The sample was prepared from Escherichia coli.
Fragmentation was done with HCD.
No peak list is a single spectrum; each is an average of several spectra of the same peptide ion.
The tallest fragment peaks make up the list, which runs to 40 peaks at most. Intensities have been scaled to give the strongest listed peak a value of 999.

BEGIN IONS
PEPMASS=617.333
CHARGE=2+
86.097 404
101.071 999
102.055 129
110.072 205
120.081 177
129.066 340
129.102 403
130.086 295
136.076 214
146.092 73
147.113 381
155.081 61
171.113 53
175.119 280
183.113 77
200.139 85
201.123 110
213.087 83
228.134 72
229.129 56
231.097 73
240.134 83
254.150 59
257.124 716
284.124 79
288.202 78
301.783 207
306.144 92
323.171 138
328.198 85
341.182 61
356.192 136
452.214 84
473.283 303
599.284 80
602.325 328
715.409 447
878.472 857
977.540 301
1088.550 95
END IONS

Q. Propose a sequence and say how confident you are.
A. GAQVYIEGQLR (confident, 99%)

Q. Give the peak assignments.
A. a2 101.071, y7 878.472, b3 257.124, y6 715.409, L/I immonium 86.097, b2 129.066, y5 602.325, y4 473.283, y8 977.540, y1 175.119, Y immonium 136.076, b4 356.192, E immonium 102.055, QV-28 internal 200.139, a4 328.198, y2 288.202, QV internal 228.134, a3 229.129